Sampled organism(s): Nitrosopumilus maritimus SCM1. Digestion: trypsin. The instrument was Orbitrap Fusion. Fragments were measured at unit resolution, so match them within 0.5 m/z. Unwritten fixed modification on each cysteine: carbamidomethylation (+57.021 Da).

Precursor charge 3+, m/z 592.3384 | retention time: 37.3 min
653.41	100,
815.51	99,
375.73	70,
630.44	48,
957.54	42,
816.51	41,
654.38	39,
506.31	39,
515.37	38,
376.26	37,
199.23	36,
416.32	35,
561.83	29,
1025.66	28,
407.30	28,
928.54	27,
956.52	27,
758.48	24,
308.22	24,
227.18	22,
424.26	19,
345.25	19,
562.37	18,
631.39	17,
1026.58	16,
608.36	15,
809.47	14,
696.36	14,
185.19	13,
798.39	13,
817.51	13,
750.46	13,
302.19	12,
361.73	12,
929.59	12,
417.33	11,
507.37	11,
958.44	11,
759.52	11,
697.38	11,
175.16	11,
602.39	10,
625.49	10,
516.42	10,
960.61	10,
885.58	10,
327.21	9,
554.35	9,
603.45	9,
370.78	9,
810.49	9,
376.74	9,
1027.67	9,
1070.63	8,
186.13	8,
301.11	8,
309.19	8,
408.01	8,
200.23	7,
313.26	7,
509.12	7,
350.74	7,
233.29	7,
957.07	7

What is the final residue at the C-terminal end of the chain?
Residue: arginine (R).

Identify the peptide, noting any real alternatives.
AVHVVFPPLGQDVAGIR
Confidence: very high

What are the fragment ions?
y1 175.16
y3 345.25
y4 416.32
y5 515.37
y6 630.44
y7 758.48
y8 815.51
y9 928.54
y10 1025.66
y11^2+ 561.83
b3 308.22
b4 407.30
b5 506.31
b6 653.41
b7 750.46
b7^2+ 375.73
b8^2+ 424.26
b9 960.61
b6^2+ or y3-18 327.21
y4 13C 417.33
b5 13C 507.37
y5 13C 516.42
y6 13C 631.39
b6 13C 654.38
y7 13C 759.52
y8 13C 816.51
y9 13C 929.59
y10 13C 1026.58

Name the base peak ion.
m/z 653.41 is assigned as b6, that is, the first 6 residues (AVHVVF), charge 1+.

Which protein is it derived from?
Pyridoxal-5'-phosphate-dependent protein beta subunit (Nmar_1517, A9A4V9), residues 281 to 297.

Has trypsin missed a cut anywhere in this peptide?
No missed cleavages.

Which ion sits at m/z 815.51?
Ion y8 is the peak at m/z 815.51: the last 8 residues (GQDVAGIR), charge 1+.